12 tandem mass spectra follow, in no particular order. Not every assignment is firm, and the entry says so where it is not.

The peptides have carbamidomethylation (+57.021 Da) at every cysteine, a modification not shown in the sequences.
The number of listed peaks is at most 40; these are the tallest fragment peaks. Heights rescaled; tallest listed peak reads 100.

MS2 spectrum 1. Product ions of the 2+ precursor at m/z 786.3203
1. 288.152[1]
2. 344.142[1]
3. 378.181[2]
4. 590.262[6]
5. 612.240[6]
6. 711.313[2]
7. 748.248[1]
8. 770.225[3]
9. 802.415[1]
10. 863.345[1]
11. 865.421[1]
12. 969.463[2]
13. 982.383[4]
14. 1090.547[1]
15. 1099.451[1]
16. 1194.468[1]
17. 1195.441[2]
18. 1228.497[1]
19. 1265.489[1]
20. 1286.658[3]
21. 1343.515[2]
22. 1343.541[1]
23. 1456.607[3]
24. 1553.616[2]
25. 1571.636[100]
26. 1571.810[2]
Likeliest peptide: DIDECDIVPDACK and a sodium ion in place of a proton (+21.982 Da), position not fixed by the fragments [good]
Taxon: Homo sapiens
Ion assignments:
ion	m/z
b3	344.142
y3	378.181
y5	612.240
y6	711.313
b6	748.248
y9	1099.451
b10	1194.468
y10	1228.497
b11	1265.489
y11	1343.515
y12	1456.607
precursor	1571.636

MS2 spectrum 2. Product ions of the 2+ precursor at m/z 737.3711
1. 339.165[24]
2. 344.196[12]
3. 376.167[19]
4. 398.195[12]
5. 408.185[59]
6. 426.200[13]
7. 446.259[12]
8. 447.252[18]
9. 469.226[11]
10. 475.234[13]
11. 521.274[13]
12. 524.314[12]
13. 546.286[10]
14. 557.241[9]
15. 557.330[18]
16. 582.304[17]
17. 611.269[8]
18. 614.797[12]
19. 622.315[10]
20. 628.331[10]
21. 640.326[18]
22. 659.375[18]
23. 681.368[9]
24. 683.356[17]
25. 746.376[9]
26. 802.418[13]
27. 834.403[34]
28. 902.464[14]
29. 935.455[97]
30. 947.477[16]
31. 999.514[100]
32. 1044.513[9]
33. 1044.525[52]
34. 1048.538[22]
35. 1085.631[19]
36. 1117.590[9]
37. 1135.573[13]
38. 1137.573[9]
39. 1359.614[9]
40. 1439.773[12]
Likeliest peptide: Q(-nh3)VQSLTCEVDALK [speculative]; else QVQ(-nh3)SLTCEVDALK [speculative]
The site of the modification is ambiguous.
Ion assignments (top candidate):
ion	m/z
b3	339.165
b4-18	408.185
b4	426.200
y4	446.259
b5-18	521.274
b6-18	622.315
b6	640.326
y7	834.403
y8	935.455
y9	1048.538
y10	1135.573

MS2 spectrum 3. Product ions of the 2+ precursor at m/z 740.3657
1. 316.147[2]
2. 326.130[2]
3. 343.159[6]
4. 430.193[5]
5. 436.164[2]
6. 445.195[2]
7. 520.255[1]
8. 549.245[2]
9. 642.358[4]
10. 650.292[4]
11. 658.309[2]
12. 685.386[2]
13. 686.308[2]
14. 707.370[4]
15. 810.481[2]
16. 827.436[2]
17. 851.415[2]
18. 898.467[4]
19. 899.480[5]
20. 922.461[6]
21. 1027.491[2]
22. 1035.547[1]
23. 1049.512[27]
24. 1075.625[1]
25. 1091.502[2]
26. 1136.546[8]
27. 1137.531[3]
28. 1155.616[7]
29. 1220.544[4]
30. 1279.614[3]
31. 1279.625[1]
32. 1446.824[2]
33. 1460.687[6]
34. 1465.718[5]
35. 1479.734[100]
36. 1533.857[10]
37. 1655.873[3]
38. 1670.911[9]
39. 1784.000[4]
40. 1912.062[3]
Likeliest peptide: SLDEISQPAQELK, carrying a sodium ion in place of a proton (+21.982 Da) at an undetermined site [tentative]
Ion assignments:
ion	m/z
b3	316.147
b4	445.195
y6	707.370
y8	922.461
y9	1035.547
b11	1220.544
y11	1279.614
precursor	1479.734

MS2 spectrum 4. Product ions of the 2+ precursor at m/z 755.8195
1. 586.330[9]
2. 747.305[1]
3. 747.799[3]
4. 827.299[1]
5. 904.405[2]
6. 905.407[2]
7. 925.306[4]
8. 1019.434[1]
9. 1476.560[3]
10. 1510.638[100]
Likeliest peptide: GACGQGQEDPNSLR plus a sodium ion in place of a proton (+21.982 Da), site not determined [tentative]
Ion assignments:
ion	m/z
y5	586.330
precursor-17(2+)	747.305
b9	925.306
y9-18	1019.434
precursor	1510.638

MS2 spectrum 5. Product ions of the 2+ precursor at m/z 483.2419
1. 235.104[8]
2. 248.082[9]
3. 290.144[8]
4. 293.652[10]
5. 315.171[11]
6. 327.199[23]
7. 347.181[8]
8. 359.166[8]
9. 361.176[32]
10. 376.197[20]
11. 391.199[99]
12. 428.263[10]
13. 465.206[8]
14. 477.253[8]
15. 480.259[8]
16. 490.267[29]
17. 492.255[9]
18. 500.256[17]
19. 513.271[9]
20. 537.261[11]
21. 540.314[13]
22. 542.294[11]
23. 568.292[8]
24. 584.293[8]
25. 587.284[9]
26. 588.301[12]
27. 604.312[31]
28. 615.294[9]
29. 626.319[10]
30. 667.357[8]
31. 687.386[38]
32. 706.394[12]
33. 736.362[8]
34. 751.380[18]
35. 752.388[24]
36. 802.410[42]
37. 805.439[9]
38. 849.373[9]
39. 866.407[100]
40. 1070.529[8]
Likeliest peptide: VDFNVPM(ox)K [tentative]; else VDFNVP(ox)MK [speculative]
The site of the modification is ambiguous.
Ion assignments (top candidate):
ion	m/z
y6(2+)	376.197
y3	391.199
y4	490.267
y5-64	540.314
y5-17	587.284
y5	604.312
y6-64	687.386
y6	751.380
y7-64	802.410
y7-17	849.373
y7	866.407

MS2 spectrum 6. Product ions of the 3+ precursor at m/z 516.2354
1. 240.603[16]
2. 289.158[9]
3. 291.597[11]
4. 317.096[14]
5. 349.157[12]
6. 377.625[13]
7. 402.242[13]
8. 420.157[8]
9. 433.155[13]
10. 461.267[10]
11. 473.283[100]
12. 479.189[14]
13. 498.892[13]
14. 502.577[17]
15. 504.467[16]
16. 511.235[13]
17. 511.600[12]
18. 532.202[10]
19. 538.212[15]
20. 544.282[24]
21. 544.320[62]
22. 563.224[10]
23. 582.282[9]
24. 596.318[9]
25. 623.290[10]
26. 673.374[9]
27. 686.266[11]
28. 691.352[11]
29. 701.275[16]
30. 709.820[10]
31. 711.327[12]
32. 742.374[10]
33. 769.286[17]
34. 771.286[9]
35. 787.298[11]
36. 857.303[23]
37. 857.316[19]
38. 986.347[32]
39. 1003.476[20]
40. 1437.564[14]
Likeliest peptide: QN(deam)YHQDSEAAINR [good]
Calculated mass: 1545.6808 Da
Precursor mass error: +2.3 ppm
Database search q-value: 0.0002
Taxon: Homo sapiens
Stretches of unproven order: N2-H4, Q5-D6, N12-R13
Ion assignments:
ion	m/z
y2	289.158
y3	402.242
y4	473.283
y5	544.320
y6	673.374
y12(2+)	709.820
y7-18	742.374
b6-18	769.286
b6	787.298
b7-17	857.303
b8-17	986.347
y9	1003.476

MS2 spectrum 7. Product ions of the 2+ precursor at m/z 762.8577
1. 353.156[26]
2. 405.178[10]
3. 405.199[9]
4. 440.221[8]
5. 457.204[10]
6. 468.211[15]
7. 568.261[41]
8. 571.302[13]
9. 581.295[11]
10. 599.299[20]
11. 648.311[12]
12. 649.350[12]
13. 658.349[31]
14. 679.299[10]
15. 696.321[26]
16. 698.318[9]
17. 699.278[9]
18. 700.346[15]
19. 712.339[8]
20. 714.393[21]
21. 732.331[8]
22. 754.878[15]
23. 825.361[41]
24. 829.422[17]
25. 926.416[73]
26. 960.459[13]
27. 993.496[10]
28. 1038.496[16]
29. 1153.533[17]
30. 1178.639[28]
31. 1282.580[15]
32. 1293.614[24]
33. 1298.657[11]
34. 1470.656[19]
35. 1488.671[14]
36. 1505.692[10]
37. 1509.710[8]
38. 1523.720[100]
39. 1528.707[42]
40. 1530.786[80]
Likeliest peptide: EIENLTQ(deam)QYEEK [firm]
Calculated mass: 1523.6991 Da
Precursor mass error: +1.1 ppm
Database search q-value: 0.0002
Taxon: Homo sapiens
Stretches of unproven order: E1-I2, N4-L5, E10-K12
Ion assignments:
ion	m/z
y3	405.199
b4-18	468.211
y4	568.261
b5-18	581.295
b5	599.299
y5-17	679.299
y5	696.321
b6	700.346
y6	825.361
y7	926.416
y9	1153.533
y10	1282.580

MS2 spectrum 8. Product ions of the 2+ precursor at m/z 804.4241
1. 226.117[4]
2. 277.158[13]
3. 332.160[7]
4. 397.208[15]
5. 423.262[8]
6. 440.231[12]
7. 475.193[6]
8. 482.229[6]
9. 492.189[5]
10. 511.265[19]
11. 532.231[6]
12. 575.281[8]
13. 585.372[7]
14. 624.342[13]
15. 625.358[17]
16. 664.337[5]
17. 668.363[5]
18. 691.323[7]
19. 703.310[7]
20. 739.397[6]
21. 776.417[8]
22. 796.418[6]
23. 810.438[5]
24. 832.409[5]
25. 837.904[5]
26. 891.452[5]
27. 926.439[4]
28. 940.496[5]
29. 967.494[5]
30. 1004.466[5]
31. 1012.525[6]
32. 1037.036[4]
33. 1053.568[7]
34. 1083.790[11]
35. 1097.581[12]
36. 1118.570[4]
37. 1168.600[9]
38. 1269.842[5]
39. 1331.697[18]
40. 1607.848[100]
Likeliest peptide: (+26)-HIYAISSAALSASYK [good]
Calculated mass: 1606.8355 Da
Precursor mass error: -1.2 ppm
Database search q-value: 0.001
Taxon: Homo sapiens
Stretches of unproven order: H1-I2, S11-A12, S13-K15
Ion assignments:
ion	m/z
y3	397.208
b3	440.231
b4	511.265
b5	624.342
y6	668.363
y7	739.397
y8	810.438
b9	940.496
b10	1053.568
y11	1097.581
y12	1168.600
y13	1331.697
precursor	1607.848

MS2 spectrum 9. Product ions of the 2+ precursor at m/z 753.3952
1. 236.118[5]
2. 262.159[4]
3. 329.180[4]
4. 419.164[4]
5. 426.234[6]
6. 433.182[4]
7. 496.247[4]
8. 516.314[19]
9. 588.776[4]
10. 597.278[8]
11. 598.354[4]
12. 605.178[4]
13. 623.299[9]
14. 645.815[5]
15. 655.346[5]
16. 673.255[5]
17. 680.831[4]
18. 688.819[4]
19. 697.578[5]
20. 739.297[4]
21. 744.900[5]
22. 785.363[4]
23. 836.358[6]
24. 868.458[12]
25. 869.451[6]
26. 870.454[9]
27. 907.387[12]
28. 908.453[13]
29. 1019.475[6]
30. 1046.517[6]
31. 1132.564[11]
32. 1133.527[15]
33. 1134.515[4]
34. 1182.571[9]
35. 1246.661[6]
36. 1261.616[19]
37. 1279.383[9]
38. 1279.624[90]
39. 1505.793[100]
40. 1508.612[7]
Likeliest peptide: IIPHHNYN(deam)AAINK [tentative]; else IIPHHN(deam)YNAAINK [speculative]
The site of the modification is ambiguous.
Ion assignments (top candidate):
ion	m/z
y5	516.314
b5	598.354
precursor-17(2+)	744.900
y8	908.453
b10	1132.564
y10	1182.571
y11	1279.624
precursor	1505.793

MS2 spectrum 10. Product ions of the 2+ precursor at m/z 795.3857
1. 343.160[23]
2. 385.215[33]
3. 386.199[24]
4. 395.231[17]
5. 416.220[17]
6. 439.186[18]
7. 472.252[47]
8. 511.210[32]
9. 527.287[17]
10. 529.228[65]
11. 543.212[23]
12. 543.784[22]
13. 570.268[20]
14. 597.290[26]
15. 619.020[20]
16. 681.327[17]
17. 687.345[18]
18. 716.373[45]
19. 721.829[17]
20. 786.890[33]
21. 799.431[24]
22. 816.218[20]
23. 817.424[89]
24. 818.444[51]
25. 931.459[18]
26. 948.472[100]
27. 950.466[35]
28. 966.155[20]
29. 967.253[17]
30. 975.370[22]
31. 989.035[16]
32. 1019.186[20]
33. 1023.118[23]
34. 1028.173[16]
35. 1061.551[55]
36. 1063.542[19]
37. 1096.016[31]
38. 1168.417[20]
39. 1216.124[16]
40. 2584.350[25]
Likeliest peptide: DLANDIMTLMSHTK [firm]
Calculated mass: 1588.7589 Da
Precursor mass error: -1.3 ppm
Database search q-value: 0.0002
Taxon: Homo sapiens
Stretches of unproven order: D1-L2, A3-D5, L9-M10, H12-K14
Ion assignments:
ion	m/z
internal NDI	343.160
y3	385.215
y4	472.252
b5-18	511.210
b5	529.228
y12(2+)	681.327
y6	716.373
y7	817.424
y8	948.472
y9	1061.551

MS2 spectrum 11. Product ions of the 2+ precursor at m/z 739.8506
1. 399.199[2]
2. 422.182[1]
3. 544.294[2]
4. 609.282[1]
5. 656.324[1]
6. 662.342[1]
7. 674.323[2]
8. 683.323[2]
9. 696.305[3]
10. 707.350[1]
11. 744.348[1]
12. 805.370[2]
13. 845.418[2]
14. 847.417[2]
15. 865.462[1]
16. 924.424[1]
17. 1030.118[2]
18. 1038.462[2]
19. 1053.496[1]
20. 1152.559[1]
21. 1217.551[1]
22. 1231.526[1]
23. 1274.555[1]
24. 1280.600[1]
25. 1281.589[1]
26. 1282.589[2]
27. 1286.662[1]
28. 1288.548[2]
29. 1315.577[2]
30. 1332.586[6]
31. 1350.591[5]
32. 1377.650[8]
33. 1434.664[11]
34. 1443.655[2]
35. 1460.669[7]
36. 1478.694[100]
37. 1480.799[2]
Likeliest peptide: TPELNLDQFHDK with a sodium ion in place of a proton (+21.982 Da); the site is not settled [good]
Taxon: Homo sapiens
Ion assignments:
ion	m/z
y3	399.199
b10(2+)	609.282
y5-18	656.324
y5	674.323
b7	805.370
y7	924.424
y8	1038.462
b10	1217.551
y10	1280.600
b11-17	1315.577
b11	1332.586
y11	1377.650
precursor	1478.694

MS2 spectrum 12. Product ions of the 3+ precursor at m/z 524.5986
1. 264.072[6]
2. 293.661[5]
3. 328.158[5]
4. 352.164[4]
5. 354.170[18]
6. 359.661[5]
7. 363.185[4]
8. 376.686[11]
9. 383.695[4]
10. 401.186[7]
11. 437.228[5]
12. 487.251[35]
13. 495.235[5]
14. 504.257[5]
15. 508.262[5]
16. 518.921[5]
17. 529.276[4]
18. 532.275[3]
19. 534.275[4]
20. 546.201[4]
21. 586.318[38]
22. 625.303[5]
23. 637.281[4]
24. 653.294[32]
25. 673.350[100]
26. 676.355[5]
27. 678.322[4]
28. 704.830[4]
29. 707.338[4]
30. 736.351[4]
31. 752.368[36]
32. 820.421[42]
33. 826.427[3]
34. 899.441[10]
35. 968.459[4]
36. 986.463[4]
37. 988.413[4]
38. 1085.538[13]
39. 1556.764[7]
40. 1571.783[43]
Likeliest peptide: KDHSGQVFSVVSN(-nh3)GK [speculative]
Ion assignments:
ion	m/z
y6(2+)	293.661
b7(2+)	376.686
y5	487.251
precursor-17(3+)	518.921
b10-18(2+)	534.275
y6	586.318
a6	625.303
b6	653.294
y7	673.350
b14-17(2+)	704.830
b7	752.368
y8	820.421
b8	899.441
b9-18	968.459
b9	986.463
b10	1085.538
precursor	1571.783

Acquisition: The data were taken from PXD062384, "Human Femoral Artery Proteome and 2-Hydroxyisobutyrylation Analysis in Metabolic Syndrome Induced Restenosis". The sample was taken from Homo sapiens. Digestion: trypsin. MS/MS acquired on timsTOF Pro. Processing: isotope clusters collapsed and converted to charge 1; other peaks left as measured.